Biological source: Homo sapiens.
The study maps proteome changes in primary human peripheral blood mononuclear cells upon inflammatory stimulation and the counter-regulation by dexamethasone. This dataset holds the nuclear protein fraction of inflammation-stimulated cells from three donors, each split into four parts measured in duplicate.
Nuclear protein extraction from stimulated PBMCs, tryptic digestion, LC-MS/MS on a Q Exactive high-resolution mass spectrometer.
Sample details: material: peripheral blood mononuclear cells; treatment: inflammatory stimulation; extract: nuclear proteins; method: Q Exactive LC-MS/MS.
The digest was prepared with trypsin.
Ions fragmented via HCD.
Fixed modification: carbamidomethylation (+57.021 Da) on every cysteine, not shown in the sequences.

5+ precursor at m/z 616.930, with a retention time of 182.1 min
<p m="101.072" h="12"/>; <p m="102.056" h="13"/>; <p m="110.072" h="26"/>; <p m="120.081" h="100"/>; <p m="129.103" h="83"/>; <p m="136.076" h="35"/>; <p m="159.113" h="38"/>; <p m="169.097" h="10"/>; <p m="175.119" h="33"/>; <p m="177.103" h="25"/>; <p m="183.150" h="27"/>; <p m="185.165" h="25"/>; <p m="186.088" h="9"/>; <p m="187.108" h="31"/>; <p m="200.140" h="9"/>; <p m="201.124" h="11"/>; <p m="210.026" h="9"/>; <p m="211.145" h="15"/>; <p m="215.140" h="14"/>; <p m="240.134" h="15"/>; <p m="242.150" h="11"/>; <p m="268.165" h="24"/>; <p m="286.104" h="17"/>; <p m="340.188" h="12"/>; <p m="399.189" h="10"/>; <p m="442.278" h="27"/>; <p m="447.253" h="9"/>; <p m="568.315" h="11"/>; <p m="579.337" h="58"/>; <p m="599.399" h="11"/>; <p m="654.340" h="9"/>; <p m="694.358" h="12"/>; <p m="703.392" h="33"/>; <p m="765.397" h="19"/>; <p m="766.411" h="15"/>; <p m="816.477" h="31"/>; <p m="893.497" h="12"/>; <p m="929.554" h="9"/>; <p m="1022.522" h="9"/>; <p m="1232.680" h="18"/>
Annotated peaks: 175.12 y1 +R, 442.28 y4 +PAV, 579.34 y5 +H, 694.36 y6 +D, 765.40 y7 +A, 893.50 y8 +K, 447.25 y8++, 568.32 y10++ +LE, 1232.68 y11 +P, 187.11 b2 +VS, 169.10 b2-H2O, 268.17 b3-H2O, 159.11 a2, 183.15 int(IP-CO), 186.09 int(AN), 200.14 int(KA), 211.15 int(IP), 242.15 int(IQ), 340.19 int(PLE), 101.07 immonium Q, 102.06 immonium E, 110.07 immonium H, 120.08 immonium F
ID: VSVIQDFVKMCLEANIPLEKADHPAVR with an M+1 precursor
Est. probability: 0.85
Chemical formula: C136H223N37O40S2
Calculated mass: 3078.5994 Da
Order taken from the database: V1-S2, V3-I16, L18-E19, P24-V26